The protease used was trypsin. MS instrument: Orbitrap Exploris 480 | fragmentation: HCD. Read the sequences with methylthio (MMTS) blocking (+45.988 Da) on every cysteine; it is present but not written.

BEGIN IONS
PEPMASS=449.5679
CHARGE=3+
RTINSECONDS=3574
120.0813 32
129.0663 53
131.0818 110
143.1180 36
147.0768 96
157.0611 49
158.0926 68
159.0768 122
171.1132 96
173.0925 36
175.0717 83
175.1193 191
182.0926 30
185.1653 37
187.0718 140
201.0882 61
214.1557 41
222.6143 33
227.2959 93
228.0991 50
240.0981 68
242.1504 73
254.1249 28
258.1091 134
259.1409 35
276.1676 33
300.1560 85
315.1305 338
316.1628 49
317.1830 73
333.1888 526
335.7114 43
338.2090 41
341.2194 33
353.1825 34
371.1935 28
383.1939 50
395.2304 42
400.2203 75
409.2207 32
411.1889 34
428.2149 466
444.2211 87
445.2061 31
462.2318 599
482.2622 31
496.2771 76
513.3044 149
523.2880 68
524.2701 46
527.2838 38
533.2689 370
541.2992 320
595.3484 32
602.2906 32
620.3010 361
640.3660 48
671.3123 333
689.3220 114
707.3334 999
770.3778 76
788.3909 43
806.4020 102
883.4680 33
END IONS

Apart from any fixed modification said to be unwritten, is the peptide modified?
No reportable modification.

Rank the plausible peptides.
LGEQLVSSAEGTR
Match probability: 0.99

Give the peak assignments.
131.0818 SA-CO internal
143.1180 a2
147.0768 SS-CO internal
157.0611 SS-H2O internal
158.0926 y1-NH3
159.0768 SA internal
171.1132 b2
173.0925 AE-CO internal
175.0717 SS internal
175.1193 y1
187.0718 GE internal
201.0882 AE internal
214.1557 QL-CO internal
222.6143 y4-H2O++
240.0981 EQ-H2O internal
242.1504 QL internal
258.1091 EQ internal
259.1409 y2-NH3
276.1676 y2
300.1560 b3
315.1305 GEQ internal
316.1628 y3-NH3
333.1888 y3
341.2194 QLV internal
353.1825 EQL-H2O internal
371.1935 EQL internal
400.2203 a4
411.1889 b4-NH3
428.2149 b4
444.2211 y4-H2O
445.2061 y4-NH3
462.2318 y4
513.3044 a5
523.2880 b5-H2O
533.2689 y5
541.2992 b5
602.2906 y6-H2O
620.3010 y6
640.3660 b6
689.3220 y7-H2O
707.3334 y7
788.3909 y8-H2O
806.4020 y8